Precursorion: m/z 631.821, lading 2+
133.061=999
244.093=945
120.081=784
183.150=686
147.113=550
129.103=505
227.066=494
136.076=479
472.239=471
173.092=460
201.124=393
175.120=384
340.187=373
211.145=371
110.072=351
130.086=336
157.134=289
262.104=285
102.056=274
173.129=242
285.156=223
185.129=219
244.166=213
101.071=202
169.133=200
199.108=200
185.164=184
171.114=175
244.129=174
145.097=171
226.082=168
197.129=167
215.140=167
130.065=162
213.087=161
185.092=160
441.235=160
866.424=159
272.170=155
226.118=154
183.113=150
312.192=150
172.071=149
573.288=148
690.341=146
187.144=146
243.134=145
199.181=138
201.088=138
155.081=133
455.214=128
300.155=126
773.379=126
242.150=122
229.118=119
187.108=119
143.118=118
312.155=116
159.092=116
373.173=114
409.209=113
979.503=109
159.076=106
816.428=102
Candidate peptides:
1. TAAEFGLTPIEN (confidence 99%)
Modified residues: none
Explained intensity: 38%
Bonds covered: 7 of 11
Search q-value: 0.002
Neutral mass: 1261.627 Da
Matched peaks: 133.061: y1 | 262.104: y2 | 472.239: y4 | 573.288: y5 | 173.092: b2 | 244.129: b3 | 373.173: b4 | 690.341: b7 | 244.093: y2-H2O | 455.214: y4-NH3 | 155.081: b2-H2O | 226.118: b3-H2O | 773.379: b8-H2O | 145.097: a2 | 312.192: internal-LTP | 340.187: internal-PIE | 441.235: internal-TPIE | 102.056: imm. E | 120.081: imm. F

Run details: Organisms in this study: Caenorhabditis elegans and Homo sapiens. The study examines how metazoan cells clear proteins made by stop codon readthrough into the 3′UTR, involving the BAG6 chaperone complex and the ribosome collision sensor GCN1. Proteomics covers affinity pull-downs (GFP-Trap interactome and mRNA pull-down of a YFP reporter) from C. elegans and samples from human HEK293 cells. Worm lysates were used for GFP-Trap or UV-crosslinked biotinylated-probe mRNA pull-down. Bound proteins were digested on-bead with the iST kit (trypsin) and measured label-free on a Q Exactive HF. Proteolysis: trypsin. The peptide ions were fragmented by HCD; the mass spectrometer was Q Exactive HF.